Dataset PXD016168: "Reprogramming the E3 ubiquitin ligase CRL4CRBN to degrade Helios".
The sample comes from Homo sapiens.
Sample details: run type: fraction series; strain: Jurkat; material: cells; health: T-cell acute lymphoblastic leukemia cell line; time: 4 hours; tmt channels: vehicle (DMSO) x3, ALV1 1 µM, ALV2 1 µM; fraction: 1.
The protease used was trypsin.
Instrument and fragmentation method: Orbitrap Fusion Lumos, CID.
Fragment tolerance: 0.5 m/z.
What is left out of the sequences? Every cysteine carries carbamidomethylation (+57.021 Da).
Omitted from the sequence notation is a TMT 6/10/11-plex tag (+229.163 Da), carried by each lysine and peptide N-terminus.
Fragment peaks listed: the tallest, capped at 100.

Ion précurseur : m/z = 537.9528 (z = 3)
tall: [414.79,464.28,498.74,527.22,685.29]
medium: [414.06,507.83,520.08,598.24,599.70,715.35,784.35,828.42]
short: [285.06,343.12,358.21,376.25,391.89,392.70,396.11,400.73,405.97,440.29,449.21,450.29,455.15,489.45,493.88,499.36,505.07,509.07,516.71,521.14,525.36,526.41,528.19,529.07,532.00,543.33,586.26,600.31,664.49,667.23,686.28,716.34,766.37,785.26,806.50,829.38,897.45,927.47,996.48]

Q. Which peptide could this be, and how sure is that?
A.
1. ELNELVSAIEEH - 99%

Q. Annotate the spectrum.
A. 464.28 -> b6^2, 685.29 -> y6, 414.79 -> b5^2, 498.74 -> b7-18^2, 527.22 -> y4, 828.42 -> b5, 715.35 -> b4, 507.83 -> b7^2, 784.35 -> y7, 598.24 -> y5, 599.70 -> b9^2, 414.06 -> y3, 392.70 -> y7^2, 686.28 -> y6 13C, 785.26 -> y7 13C, 829.38 -> b5 13C, 343.12 -> y6^2, 528.19 -> y4 13C, 664.49 -> b10^2, 927.47 -> b6, 716.34 -> b4 13C, 667.23 -> y6-18, 449.21 -> y8^2, 766.37 -> y7-18, 543.33 -> b8^2, 586.26 -> b3, 396.11 -> y3-18, 285.06 -> y2, 897.45 -> y8

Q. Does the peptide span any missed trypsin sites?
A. No missed cleavages.

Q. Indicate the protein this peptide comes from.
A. Phosphopentomutase (PGM2, Q96G03), residues 587 to 598.